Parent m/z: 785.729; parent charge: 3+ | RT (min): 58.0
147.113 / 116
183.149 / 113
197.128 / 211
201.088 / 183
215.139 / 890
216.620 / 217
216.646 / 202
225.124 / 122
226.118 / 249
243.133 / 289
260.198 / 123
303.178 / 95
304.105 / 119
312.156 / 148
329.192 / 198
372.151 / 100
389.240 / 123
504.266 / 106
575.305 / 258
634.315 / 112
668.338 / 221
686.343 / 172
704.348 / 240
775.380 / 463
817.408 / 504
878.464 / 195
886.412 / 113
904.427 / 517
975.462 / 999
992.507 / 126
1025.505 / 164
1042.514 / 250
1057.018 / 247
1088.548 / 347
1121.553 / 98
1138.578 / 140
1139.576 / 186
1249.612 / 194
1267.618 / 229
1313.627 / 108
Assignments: y1 at 147.113, y2 at 260.198, y3 at 389.240, y4 at 504.266, y5 at 575.305, y6 at 704.348, y7 at 775.380, y8 at 904.427, y9 at 975.462, y10 at 1088.548, y19^2 at 1057.018, b2 at 243.133, b6 at 686.343, b10 at 1139.576, b11 at 1267.618, b11^2 at 634.315, y8-H2O at 886.412, b2-H2O at 225.124, b3-H2O at 312.156, b6-H2O at 668.338, b8-H2O at 878.464, b9-H2O at 992.507, b10-H2O at 1121.553, b11-H2O at 1249.612, b15-H2O^2 at 817.408, a2 at 215.139, AE internal at 201.088, NEQ internal at 372.151
Call: ELSAERPLNEQIAEAEADEIK - firm
Theoretical neutral mass: 2354.1601 Da
Bond coverage: 13 of 20
Protein match: Secretogranin-3 (SCG3, A6QLI2)
Protein positions: 38-58
Protein's organism: Bos taurus

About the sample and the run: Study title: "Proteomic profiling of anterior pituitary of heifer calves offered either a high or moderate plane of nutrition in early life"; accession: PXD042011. Origin (species): Bos taurus. The sample: material: anterior pituitary; treatment: high plane of nutrition; time: 21 weeks of age. The proteins were cleaved with trypsin. Spectra from Q Exactive HF, fragmentation method HCD.